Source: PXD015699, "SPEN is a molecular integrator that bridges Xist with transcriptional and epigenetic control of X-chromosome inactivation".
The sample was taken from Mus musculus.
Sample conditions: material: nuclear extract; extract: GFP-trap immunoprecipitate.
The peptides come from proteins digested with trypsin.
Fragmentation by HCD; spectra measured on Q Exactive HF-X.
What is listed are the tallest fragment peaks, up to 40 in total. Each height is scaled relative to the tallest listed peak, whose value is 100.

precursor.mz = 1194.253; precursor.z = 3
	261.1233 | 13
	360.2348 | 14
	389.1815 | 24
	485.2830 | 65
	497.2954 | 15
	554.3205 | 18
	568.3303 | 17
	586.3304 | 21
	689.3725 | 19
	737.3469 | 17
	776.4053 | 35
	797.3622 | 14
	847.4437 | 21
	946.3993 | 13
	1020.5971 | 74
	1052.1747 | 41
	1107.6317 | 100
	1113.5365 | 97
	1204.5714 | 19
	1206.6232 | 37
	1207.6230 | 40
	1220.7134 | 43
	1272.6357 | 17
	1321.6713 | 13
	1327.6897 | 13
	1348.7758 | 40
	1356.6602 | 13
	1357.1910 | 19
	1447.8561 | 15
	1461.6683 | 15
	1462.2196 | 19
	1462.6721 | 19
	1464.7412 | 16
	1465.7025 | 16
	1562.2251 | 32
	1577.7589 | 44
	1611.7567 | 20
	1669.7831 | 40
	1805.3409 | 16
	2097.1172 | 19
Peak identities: y_3 at 360.2348, y_4 at 497.2954, y_10^2 at 554.3205, y_5 at 568.3303, y_9 at 1020.5971, y_10 at 1107.6317, y_11 at 1220.7134, y_12 at 1348.7758, y_23^2 at 1356.6602, y_13 at 1447.8561, y_25^2 at 1464.7412, y_27^2 at 1577.7589, y_29^2 at 1669.7831
Possible identities: {"LEPSPESEAVEKDEDYWEVQISPELLAHGRK": "90%"}
Modifications: none
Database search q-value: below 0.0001
From protein: Kinesin-like protein KIF22 (Kif22, Q3V300)
Species: Mus musculus
Order taken from the database: L1-E2, P3-S4, P5-E6, S7-E8, A9-E18, P23-L26, G29-K31